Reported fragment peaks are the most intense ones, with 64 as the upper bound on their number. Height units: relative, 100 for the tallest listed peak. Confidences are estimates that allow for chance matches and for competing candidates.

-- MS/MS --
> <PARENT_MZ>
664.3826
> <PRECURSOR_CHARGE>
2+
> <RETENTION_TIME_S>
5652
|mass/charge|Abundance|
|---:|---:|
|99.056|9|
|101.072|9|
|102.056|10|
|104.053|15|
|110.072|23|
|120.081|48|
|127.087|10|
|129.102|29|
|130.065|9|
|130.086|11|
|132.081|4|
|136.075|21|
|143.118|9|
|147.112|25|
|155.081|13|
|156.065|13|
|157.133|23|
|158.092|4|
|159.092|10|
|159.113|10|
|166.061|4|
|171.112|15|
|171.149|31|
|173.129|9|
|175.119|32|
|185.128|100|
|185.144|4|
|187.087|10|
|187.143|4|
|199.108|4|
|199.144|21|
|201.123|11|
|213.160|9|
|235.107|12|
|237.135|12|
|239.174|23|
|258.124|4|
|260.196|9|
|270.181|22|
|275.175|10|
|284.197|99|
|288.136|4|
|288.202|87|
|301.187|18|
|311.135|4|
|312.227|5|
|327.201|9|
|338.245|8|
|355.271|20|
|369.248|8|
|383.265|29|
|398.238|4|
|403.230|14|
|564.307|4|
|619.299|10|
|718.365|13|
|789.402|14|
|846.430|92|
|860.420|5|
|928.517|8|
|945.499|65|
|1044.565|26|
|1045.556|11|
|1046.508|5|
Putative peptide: IAVVVGAVTDDIR (confidence 99%)
Formula: C58H102N16O19; Calculated mass: 1326.7507 Da; Error: -0.1 ppm; Intensity explained: 63%; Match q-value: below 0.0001; Measured neutral mass: 1326.751 Da
Annotated peaks: {"175.119": "y1", "288.202": "y2", "403.230": "y3", "619.299": "y5", "718.365": "y6", "789.402": "y7", "846.430": "y8", "945.499": "y9", "1044.565": "y10", "185.128": "b2", "284.197": "b3", "383.265": "b4", "158.092": "y1-NH3", "157.133": "a2", "355.271": "a4", "143.118": "int AV-CO", "171.112": "int AV", "171.149": "int VV-CO", "173.129": "int VT-CO", "199.144": "int VV", "201.123": "int VT", "270.181": "int AVV", "327.201": "int VVGA", "369.248": "int AVVV"}

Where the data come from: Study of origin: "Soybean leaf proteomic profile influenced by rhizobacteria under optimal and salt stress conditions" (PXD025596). The sample originates from Glycine max. Experimental condition: material: leaf; setting: growth chamber, vermiculite; time: 28 days after planting. Proteolysis was carried out with trypsin. Instrument | Q Exactive HF.